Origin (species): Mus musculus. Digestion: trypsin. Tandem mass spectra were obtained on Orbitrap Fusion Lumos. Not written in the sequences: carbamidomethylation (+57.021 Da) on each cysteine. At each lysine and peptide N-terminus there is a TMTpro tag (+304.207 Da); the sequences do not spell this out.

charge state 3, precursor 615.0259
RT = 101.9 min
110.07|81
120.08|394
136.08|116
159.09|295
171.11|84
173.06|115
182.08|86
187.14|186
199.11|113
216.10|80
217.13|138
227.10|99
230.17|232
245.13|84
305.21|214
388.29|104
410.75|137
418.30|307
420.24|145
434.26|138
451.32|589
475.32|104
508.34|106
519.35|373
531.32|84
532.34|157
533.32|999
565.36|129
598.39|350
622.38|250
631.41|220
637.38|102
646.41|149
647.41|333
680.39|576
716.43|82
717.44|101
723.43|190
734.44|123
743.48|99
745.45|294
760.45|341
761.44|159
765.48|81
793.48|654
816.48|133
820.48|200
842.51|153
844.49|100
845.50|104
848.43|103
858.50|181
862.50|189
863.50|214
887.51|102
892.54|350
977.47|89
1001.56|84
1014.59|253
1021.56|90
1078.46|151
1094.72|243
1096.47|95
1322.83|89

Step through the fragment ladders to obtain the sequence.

The precursor m/z of 615.0259 at charge 3+ translates to a neutral mass of 1842.056 Da.

y ladder (C-terminus first), start = water + proton (19.018):
y1 451.32: +432.30 = K(+304.21)
y2 598.39: +147.07 = F
y4 842.51: +244.12 = possibly F + P, or L/I + M (order not shown)
The last y ion falls 1000.55 short of MH+, which corresponds to a gap, not read here

b series read N-terminus first; origin at a proton (1.007):
b1 418.30: +417.29 = L/I with the terminal +304.21
b2 519.35: +101.05 = T
b4 745.45: +226.10 = possibly E + P (order not shown)
b5 816.48: +71.03 = A
b6 887.51: +71.03 = A
b7 1001.56: +114.05 = N

Putting the steps together: LT[226.10 Da]AAN[244.12 Da]FK. This is not a full sequence. L stands for leucine or isoleucine, which have the same mass.

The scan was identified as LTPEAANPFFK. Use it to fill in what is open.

PE weighs 226.095, for the gap of 226.10.
PF weighs 244.121, for the gap of 244.12.
Calculated mass 1842.054 Da; observed 1842.056 Da.

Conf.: 98%
Explained peaks: F immonium = 120.08; intact tag = 305.21; b1 = 418.30; y1 = 451.32; b2 = 519.35; y2 = 598.39; a4 = 717.44; b4 = 745.45; b5 = 816.48; y4 = 842.51; b6 = 887.51; b7 = 1001.56
Probably co-isolated: DIFLVMPTGGGK/3 at m/z 615.03, with y2 = 508.34; b2 = 533.32; y3 = 565.36; y4 = 622.38; b3 = 680.39; y5 = 723.43; b4 = 793.48; y6 = 820.48; b5 = 892.54